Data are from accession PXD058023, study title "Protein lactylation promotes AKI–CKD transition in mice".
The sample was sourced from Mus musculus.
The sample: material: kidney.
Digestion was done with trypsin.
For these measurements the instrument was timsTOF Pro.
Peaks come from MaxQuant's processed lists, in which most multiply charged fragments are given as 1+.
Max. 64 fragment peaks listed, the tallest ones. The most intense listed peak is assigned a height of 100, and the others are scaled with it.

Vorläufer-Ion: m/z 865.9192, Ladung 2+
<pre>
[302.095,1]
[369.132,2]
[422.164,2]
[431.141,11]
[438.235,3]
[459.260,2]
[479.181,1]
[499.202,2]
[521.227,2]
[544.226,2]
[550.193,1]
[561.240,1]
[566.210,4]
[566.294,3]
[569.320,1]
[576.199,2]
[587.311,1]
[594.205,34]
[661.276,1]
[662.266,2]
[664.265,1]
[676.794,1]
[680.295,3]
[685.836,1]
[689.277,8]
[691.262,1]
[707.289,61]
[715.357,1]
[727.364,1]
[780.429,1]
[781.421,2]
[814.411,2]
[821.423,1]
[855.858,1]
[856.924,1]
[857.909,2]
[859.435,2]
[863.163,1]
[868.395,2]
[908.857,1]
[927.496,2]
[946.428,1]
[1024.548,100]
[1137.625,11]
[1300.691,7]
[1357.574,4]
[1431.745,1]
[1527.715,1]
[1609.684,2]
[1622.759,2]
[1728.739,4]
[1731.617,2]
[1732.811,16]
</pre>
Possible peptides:
- DGEEYIPFK(+86.04)QYAGK, 0.90
Modifications: hydroxyisobutyrylation on K9; Formula: C80H115N17O26; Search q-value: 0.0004; Protein match: Glutathione peroxidase 3 (Gpx3, P46412); Organism: Mus musculus; Neutral mass: 1729.824 Da; Specificity: one end was not made by the enzyme; Residues whose order the peaks leave open: D1-E3, Y11-A12, G13-K14
Marked peaks:
302.095: b(3)
431.141: b(4)
438.235: y(4)
459.260: int(PFK(+86.04))
479.181: int(GEEY)
566.210: a(5)
566.294: y(5)
569.320: y(9)++
576.199: b(5)-H2O
594.205: b(5)
689.277: b(6)-H2O
707.289: b(6)
780.429: y(6)
821.423: int(PFK(+86.04)QYA)
927.496: y(7)
1024.548: y(8)
1137.625: y(9)
1300.691: y(10)
1527.715: b(12)